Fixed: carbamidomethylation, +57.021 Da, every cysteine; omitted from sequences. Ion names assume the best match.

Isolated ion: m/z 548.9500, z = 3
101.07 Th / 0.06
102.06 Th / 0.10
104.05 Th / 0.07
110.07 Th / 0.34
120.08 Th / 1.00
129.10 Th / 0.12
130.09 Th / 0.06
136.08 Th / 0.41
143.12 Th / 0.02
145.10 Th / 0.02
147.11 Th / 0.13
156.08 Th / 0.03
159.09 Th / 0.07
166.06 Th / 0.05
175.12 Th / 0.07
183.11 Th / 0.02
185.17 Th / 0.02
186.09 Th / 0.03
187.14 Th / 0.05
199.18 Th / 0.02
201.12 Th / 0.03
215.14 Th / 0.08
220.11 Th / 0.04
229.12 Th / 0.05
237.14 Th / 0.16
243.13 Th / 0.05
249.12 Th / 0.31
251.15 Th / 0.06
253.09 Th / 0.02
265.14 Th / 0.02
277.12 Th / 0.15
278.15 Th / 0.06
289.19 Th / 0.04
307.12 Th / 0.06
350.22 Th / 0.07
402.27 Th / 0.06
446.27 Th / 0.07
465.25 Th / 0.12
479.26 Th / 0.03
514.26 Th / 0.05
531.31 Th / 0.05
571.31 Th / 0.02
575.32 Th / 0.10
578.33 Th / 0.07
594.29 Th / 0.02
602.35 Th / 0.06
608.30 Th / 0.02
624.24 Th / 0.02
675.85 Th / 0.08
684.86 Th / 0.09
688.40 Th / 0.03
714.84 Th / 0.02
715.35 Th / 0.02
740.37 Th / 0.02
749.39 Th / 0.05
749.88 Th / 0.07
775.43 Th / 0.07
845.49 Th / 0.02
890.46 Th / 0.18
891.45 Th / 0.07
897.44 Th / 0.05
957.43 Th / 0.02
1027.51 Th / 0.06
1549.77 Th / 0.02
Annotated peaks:
- 175.12: y1 +R
- 446.27: y4 +ASL
- 575.32: y5 +E
- 688.40: y6 +I
- 775.43: y7 +S
- 890.46: y8 +N[Deamidated]
- 1027.51: y9 +H
- 514.26: y9²⁺
- 684.86: y12²⁺ +EVL
- 749.39: y13²⁺ +E
- 277.12: b2 +FE
- 957.43: b8
- 675.85: y12-H2O²⁺
- 740.37: y13-H2O²⁺
- 249.12: a2
- 183.11: int SI-H2O
- 201.12: int SI
- 215.14: int IE-CO
- 229.12: int EV
- 243.13: int IE
- 251.15: int LH
- 253.09: int HN[Deamidated]
- 350.22: int VLH
- 465.25: int VLHN[Deamidated]
- 479.26: int EVLH
- 102.06: E immonium
- 110.07: H immonium
- 120.08: F immonium
- 749.88: y13²⁺ 13C
Putative peptide: FEEVLHN[Deamidated]SIEASLR (90%)
Chemical formula: C72H113N19O25; Mass error: +7.7 ppm; Share of listed intensity explained: 62%; Bond coverage: 9 of 13; Source protein: Protein GREB1 (GREB1, Q4ZG55); Observed mass: 1643.828 Da

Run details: Sample source (organism): Homo sapiens. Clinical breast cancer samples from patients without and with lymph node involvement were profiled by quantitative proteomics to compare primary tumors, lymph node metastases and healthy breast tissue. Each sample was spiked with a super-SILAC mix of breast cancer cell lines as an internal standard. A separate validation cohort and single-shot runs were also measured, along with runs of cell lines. Recorded for this sample: strain: MCF7; material: cell line. Proteolysis was carried out with trypsin. MS2 fragmentation method: HCD.